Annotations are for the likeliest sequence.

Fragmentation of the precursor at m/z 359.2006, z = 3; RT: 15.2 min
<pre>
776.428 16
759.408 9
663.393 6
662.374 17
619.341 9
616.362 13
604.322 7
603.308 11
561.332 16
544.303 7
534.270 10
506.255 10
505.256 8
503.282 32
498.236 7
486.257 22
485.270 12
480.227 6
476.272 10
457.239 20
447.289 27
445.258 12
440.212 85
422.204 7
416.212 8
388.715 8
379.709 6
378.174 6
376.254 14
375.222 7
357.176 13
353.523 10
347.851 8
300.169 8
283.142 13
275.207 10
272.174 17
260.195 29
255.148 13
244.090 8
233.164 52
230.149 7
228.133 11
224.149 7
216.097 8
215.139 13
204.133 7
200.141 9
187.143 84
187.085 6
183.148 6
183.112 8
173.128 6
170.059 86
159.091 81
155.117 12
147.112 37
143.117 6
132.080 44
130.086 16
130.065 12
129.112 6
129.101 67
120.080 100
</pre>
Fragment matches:
  129.101 y1-H2O
  130.086 y1-NH3
  147.112 y1
  159.091 imm. W
  224.149 y4 2+
  272.174 a2
  275.207 y2
  300.169 b2
  353.523 precursor-NH3 3+
  376.254 y3
  379.709 y7-H2O 2+
  388.715 y7 2+
  445.258 y8 2+
  447.289 y4
  498.236 b4-NH3
  544.303 y5-NH3
  561.332 y5
  662.374 y6
  776.428 y7
Interpretation: WLNTNATKK
Estimated confidence: very high
Modified residues: none; Precursor mass error: -2.1 ppm; Cleavages seen: 8 of 8; Source protein: Adenosylhomocysteinase (ahcy-1, P27604); Position in protein: 312-320

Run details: The sample was obtained from Caenorhabditis elegans. Sample conditions: material: embryos; treatment: heat stress (26 °C); extract: GFP-Trap immunoprecipitation. Proteolytic enzyme: trypsin. MS/MS on Orbitrap Exploris 480, fragmentation by HCD.